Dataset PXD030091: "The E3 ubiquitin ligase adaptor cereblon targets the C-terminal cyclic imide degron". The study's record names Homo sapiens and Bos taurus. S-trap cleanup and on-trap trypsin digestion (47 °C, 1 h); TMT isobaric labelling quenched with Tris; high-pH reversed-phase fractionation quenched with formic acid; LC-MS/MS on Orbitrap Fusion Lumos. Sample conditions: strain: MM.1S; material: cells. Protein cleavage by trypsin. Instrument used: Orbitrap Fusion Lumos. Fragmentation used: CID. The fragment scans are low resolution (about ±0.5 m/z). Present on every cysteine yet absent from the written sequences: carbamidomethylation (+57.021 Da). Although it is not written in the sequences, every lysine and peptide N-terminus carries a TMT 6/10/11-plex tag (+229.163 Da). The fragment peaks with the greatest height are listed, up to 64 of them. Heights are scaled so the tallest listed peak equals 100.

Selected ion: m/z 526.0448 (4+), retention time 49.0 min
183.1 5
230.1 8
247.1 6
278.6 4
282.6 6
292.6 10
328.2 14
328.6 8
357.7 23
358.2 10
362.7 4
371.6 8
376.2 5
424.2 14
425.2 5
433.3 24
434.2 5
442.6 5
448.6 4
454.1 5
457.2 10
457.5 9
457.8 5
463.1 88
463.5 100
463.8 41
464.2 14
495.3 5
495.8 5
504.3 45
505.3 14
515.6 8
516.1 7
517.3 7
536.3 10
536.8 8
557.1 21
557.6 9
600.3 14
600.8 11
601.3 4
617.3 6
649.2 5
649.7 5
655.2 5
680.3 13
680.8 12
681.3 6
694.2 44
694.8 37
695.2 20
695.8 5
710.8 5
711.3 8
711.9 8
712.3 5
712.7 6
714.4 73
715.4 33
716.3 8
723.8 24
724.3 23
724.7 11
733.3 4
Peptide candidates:
1) GHCASCQKPIAGK [99%]
Modified residues: only the fixed ones
Theoretical neutral mass: 2100.1541 Da
Precursor error: -1.9 ppm
Share of listed intensity explained: 50%
Bond coverage: 11 of 12
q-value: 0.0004
Residues the ladder does not order: G1-H2
Fragment ions: [(376.2, "y1"), (433.3, "y2"), (504.3, "y3"), (617.3, "y4"), (714.4, "y5"), (536.3, "y6++"), (600.8, "y7++"), (680.3, "y8++"), (723.8, "y9++"), (424.2, "b2"), (292.6, "b3++"), (655.2, "b4"), (328.2, "b4++"), (371.6, "b5++"), (515.6, "b7++"), (694.2, "b8++"), (463.5, "b8+++"), (557.1, "b11+++"), (425.2, "b2 isotope"), (434.2, "y2 isotope"), (505.3, "y3 isotope"), (715.4, "y5 isotope")]